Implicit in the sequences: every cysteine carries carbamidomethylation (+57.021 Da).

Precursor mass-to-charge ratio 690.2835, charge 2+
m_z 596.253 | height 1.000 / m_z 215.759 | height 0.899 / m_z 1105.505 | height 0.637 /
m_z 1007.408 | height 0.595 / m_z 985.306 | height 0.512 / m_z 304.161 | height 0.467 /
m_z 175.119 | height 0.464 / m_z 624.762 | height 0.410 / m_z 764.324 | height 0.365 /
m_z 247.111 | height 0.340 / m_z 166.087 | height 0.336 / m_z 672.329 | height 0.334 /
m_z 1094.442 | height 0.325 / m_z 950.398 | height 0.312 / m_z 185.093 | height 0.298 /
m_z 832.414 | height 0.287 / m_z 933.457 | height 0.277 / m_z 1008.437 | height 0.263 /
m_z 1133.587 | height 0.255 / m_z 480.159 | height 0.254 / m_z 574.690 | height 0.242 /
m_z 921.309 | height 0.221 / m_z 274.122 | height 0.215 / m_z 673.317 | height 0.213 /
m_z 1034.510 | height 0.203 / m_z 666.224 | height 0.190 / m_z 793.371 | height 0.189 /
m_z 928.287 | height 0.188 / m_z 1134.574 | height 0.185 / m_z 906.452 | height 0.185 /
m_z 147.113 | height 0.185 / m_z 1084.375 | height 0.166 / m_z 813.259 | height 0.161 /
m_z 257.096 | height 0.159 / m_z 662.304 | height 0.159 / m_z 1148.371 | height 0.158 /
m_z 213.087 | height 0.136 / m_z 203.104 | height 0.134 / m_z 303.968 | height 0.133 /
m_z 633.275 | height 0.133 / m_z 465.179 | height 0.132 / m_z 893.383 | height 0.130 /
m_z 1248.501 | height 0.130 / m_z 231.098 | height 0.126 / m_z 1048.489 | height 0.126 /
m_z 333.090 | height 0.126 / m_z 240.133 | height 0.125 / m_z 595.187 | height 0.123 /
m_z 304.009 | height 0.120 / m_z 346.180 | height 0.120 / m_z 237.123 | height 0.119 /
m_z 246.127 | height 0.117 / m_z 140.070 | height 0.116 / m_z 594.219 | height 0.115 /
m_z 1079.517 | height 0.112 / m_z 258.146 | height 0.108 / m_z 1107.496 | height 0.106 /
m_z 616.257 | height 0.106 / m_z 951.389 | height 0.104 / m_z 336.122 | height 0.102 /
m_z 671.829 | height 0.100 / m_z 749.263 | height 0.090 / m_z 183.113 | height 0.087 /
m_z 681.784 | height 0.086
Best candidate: unidentified

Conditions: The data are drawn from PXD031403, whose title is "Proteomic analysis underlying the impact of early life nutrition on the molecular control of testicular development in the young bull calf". Taxon: Bos taurus. Conditions of this sample: material: testes parenchyma. Proteolysis: trypsin. For these measurements the instrument was Q Exactive and fragmentation was done by HCD.